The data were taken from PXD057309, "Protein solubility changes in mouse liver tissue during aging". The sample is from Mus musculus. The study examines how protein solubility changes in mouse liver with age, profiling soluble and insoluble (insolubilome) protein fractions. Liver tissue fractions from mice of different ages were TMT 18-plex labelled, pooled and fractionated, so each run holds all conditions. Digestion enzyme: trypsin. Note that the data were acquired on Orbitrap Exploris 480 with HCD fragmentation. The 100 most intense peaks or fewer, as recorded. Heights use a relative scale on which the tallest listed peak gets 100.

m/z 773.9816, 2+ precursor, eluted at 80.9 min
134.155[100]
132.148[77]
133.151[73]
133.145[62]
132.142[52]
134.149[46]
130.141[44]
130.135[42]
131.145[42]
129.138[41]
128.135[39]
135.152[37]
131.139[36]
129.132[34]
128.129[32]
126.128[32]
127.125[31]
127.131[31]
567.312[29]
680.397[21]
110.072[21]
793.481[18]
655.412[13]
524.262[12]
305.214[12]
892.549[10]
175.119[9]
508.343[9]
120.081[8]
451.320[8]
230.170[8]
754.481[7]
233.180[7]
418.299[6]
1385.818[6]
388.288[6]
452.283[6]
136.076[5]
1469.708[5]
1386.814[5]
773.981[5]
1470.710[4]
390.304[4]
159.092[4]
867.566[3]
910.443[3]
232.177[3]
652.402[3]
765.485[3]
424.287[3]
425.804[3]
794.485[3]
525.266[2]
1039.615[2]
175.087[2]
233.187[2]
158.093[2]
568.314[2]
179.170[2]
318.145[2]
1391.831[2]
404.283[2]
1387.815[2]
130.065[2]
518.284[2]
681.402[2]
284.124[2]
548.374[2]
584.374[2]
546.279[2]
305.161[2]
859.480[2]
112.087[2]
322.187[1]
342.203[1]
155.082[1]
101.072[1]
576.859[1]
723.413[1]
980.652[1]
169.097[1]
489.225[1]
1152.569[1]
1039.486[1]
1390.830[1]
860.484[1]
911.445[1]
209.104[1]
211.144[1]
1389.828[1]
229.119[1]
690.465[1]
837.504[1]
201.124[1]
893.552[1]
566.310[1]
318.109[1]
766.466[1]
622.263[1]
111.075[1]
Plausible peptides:
1. (+304.21)-FDIIVFGK(+304.21): 0.99
Modified residues: a TMTpro tag on the N-terminus and a TMTpro tag on K8
Elemental formula: C63[13C]14H121N11[15N]4O17
Theoretical neutral mass: 1545.9416 Da
Precursor mass error: +4.6 ppm
Matched intensity: 86%
Backbone bonds with an ion: 7 of 7
Fragment assignments: immonium F at 120.081; reporter ion at 126.128; reporter ion at 127.125; reporter ion at 127.131; reporter ion at 128.129; reporter ion at 128.135; reporter ion at 129.132; reporter ion at 129.138; reporter ion at 130.135; reporter ion at 130.141; reporter ion at 131.139; reporter ion at 131.145; reporter ion at 132.142; reporter ion at 132.148; reporter ion at 133.145; reporter ion at 133.151; reporter ion at 134.149; reporter ion at 134.155; reporter ion at 135.152; internal DI-CO at 201.124; internal DI at 229.119; whole tag at 305.214; internal DII at 342.203; a1 at 424.287; y1 at 451.320; b1 at 452.283; y2 at 508.343; b2 at 567.312; b2 M+1 at 568.314; a3 at 652.402; y3 at 655.412; b3 at 680.397; b3 M+1 at 681.402; y4 at 754.481; a4 at 765.485; p++ at 773.981; b4 at 793.481; b4 M+1 at 794.485; y5 at 867.566; b5 at 892.549; b5 M+1 at 893.552; y6 at 980.652; b6 at 1039.615